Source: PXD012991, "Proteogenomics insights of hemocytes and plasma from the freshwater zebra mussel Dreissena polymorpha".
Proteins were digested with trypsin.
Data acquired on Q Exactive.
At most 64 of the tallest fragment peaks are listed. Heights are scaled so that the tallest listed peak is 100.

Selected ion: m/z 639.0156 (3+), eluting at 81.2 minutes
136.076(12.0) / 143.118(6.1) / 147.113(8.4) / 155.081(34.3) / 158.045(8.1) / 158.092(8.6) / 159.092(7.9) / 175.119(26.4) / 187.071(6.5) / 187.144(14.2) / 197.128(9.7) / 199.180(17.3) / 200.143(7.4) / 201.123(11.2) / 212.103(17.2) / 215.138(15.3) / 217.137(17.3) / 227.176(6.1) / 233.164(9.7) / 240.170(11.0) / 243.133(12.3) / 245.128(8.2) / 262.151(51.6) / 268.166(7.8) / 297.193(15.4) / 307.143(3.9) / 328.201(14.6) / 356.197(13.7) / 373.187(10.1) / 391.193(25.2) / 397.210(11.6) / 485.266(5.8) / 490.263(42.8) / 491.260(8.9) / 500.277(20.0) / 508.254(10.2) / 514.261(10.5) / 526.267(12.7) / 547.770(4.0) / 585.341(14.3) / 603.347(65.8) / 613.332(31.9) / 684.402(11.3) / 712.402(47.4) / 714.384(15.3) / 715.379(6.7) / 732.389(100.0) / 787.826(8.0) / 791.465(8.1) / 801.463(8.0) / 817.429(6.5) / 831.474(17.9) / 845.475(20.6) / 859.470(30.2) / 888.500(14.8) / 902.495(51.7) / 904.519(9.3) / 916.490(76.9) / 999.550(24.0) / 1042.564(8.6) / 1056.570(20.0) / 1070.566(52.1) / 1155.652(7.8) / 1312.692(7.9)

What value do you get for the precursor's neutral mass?
Neutral mass = 3 × (m/z − 1.00728) = 1914.025 Da.

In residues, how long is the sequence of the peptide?
17 residues in total.

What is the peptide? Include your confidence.
1. DLREVVFGPGIELVESR	firm, 99%

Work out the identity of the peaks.
y1 (175.119), y2 (262.151), y3 (391.193), y4 (490.263), y5 (603.347), y6 (732.389), y7 (845.475), y8 (902.495), y9 (999.550), y9++ (500.277), y10 (1056.570), b4 (514.261), b5 (613.332), b6 (712.402), b7 (859.470), b8 (916.490), b10 (1070.566), b12 (1312.692), y1-NH3 (158.092), y2-NH3 (245.128), y3-H2O (373.187), y5-H2O (585.341), y6-H2O (714.384), a2 (201.123), a6 (684.402), a7 (831.474), a8 (888.500), a10 (1042.564), internal GP (155.081), internal GPG (212.103), internal IE-CO (215.138), internal IE (243.133), internal PGI (268.166), internal PGIE (397.210)

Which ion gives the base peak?
The peak at m/z 732.389 belongs to y6, i.e. the last 6 residues (ELVESR), charge 1+.